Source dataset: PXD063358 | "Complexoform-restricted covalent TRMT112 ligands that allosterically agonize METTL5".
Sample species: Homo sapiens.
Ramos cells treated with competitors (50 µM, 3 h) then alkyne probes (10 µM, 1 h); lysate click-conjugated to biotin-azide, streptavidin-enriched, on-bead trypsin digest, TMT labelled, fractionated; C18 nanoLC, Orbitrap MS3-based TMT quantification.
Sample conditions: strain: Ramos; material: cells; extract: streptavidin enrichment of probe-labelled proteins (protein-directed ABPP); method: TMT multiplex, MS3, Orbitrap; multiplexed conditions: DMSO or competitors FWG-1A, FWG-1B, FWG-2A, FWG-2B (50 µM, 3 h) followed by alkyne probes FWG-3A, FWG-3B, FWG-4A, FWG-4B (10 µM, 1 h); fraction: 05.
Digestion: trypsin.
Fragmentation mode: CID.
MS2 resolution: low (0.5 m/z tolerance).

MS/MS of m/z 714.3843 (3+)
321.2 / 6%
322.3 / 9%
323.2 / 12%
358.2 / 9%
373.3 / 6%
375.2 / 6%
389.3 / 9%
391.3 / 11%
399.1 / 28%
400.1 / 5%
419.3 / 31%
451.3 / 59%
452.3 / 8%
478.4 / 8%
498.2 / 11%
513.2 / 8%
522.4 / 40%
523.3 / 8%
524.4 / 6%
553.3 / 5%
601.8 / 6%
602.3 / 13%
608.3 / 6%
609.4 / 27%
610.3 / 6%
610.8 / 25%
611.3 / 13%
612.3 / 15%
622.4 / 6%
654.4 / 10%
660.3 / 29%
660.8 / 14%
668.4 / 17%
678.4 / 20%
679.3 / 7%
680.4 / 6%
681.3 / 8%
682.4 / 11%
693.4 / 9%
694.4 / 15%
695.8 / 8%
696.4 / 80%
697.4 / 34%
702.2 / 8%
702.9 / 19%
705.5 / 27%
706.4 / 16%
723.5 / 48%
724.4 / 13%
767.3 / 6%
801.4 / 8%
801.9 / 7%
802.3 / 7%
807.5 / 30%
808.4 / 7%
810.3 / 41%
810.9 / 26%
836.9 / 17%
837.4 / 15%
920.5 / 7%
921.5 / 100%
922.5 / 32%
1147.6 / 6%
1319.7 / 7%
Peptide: (tmtpro)-EM(ox)ILNPEGDVNSAK(tmtpro)
Confidence: secure, 99%
Modified residues: a TMTpro tag on the N-terminus, oxidation on M2 and a TMTpro tag on K14 | Chemical formula: C79[13C]14H155N19[15N]4O31S | Mass error: -1.0 ppm | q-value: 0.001 | Protein: RNA-binding protein 12 (RBM12, Q9NTZ6) | Location: 530-543
Fragment ions:
321.2 / 6% ?
322.3 / 9% ?
323.2 / 12% ?
358.2 / 9% ?
373.3 / 6% ?
375.2 / 6% ?
389.3 / 9% ?
391.3 / 11% ?
399.1 / 28% ?
400.1 / 5% ?
419.3 / 31% ?
451.3 / 59% y1
452.3 / 8% y1 M+1
478.4 / 8% ?
498.2 / 11% y7^2
513.2 / 8% ?
522.4 / 40% y2
523.3 / 8% y2 M+1
524.4 / 6% ?
553.3 / 5% ?
601.8 / 6% y9-H2O^2
602.3 / 13% ?
608.3 / 6% ?
609.4 / 27% y3
610.3 / 6% y3 M+1
610.8 / 25% y9^2
611.3 / 13% ?
612.3 / 15% ?
622.4 / 6% ?
654.4 / 10% ?
660.3 / 29% b9^2
660.8 / 14% ?
668.4 / 17% ?
678.4 / 20% ?
679.3 / 7% ?
680.4 / 6% ?
681.3 / 8% ?
682.4 / 11% ?
693.4 / 9% ?
694.4 / 15% b3
695.8 / 8% ?
696.4 / 80% ?
697.4 / 34% ?
702.2 / 8% ?
702.9 / 19% ?
705.5 / 27% y4-H2O
706.4 / 16% ?
723.5 / 48% y4
724.4 / 13% ?
767.3 / 6% ?
801.4 / 8% b12-H2O^2
801.9 / 7% ?
802.3 / 7% ?
807.5 / 30% b4
808.4 / 7% b4 M+1
810.3 / 41% b12^2
810.9 / 26% ?
836.9 / 17% b13-H2O^2
837.4 / 15% ?
920.5 / 7% y6-NH3
921.5 / 100% b5
922.5 / 32% b5 M+1
1147.6 / 6% b7
1319.7 / 7% b9